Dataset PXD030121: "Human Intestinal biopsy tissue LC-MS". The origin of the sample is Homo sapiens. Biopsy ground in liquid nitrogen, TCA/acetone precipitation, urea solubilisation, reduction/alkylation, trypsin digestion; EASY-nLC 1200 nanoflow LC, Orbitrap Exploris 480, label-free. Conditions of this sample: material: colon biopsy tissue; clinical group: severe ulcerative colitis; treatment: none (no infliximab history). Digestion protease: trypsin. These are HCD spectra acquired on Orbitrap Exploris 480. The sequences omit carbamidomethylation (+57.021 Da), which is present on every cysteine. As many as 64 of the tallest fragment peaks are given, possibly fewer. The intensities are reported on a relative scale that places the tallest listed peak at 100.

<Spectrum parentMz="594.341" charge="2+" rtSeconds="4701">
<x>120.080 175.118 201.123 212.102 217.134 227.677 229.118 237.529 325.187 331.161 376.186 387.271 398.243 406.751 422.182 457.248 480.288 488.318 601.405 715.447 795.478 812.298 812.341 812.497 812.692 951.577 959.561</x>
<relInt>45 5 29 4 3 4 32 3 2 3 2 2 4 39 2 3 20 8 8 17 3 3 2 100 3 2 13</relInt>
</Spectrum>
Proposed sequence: DLFPNLTVIR [0.99]
Mods: none
Monoisotopic mass: 1186.6710 Da
Intensity explained: 92%
Bonds covered: 7 of 9
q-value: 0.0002
Peaks accounted for: {"y1+": 175.118, "y3+": 387.271, "y4+": 488.318, "y5+": 601.405, "y6+": 715.447, "y7+": 812.497, "y7++": 406.751, "y8+": 959.561, "y8++": 480.288, "b2+": 229.118, "b3+": 376.186, "y7-NH3+": 795.478, "y7-NH3++": 398.243, "a2+": 201.123, "int PN": 212.102, "int PNL": 325.187, "imm F": 120.080}